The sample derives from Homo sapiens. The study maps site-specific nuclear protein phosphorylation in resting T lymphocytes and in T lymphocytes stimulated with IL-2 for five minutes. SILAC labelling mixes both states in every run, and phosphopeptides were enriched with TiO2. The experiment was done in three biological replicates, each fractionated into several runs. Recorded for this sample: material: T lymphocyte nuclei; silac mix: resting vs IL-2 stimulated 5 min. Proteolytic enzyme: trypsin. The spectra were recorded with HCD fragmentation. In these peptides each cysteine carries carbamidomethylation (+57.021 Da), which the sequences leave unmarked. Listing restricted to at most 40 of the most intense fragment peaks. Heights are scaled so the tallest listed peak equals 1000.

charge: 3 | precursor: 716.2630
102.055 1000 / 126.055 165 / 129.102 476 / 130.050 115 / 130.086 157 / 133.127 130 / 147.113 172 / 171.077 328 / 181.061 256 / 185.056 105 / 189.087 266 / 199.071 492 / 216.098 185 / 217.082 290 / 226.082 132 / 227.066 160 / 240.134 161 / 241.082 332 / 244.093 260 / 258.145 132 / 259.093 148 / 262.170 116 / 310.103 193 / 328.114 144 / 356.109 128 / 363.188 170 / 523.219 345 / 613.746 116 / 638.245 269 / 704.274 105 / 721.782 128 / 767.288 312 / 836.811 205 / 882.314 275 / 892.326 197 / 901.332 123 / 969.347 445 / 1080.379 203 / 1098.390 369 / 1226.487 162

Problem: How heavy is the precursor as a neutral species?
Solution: Mass (neutral) 2145.767 Da, computed as (m/z − 1.00728) × 3.

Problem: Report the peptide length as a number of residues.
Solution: The peptide has 18 residues.

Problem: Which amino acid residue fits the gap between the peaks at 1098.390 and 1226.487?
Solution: Taking the difference yields 128.097, in agreement with lysine (K), residue mass 128.095.

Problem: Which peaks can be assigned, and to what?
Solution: 102.055 is a(1); 129.102 is y(1)-H2O; 130.086 is y(1)-NH3; 147.113 is y(1); 189.087 is a(2); 199.071 is b(2)-H2O; 217.082 is b(2); 241.082 is internal EE-H2O; 258.145 is y(2)-H2O; 259.093 is internal EE; 328.114 is b(3)-H2O; 363.188 is y(3); 523.219 is y(4); 613.746 is y(10) 2+; 638.245 is y(5); 721.782 is y(12) 2+; 767.288 is y(6); 836.811 is y(14) 2+; 882.314 is y(7); 892.326 is y(15)-H2O 2+; 901.332 is y(15) 2+; 969.347 is y(8); 1080.379 is y(9)-H2O; 1098.390 is y(9); 1226.487 is y(10)

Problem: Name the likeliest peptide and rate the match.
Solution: ESEEDDSEKESDEDCSEK [high]

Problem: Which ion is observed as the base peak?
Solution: Assignment for m/z 102.055: a(1), i.e. the first residue (E), charge 1+, minus CO.

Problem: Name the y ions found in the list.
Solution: y1, y3, y4, y5, y6, y7, y8, y9, y10, y12, y14 and y15.

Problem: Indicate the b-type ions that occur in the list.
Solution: b2.

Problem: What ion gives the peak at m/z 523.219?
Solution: The peak at m/z 523.219 is y(4): the last 4 residues (CSEK), charge 1+.